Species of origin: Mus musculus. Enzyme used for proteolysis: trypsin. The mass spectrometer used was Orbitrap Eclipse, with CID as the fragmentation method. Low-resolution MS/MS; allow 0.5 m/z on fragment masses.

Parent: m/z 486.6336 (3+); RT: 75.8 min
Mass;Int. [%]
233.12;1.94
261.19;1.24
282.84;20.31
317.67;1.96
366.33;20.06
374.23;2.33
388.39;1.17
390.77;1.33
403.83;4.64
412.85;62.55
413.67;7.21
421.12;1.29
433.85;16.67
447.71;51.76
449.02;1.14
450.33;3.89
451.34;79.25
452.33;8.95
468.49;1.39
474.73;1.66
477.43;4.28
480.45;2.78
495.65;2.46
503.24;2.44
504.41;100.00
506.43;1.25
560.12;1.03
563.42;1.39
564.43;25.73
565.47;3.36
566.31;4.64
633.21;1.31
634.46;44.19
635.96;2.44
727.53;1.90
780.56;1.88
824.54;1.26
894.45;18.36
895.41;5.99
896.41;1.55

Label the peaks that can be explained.
- 451.34: y1 +K(tmtpro)
- 564.43: y2 +L
- 282.84: y2^2
- 412.85: y4^2 +PY
- 634.46: b3 +(tmtpro)-SIE
- 366.33: b4^2 +P
- 894.45: b5 +Y
- 447.71: b5^2
- 504.41: b6^2 +L
- 403.83: y4-H2O^2
- 452.33: y1 M+1
- 565.47: y2 M+1
- 895.41: b5 M+1

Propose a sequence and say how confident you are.
(tmtpro)-SIEPYLK(tmtpro)
Assignment confidence: 90%
Other possibilities: none in contention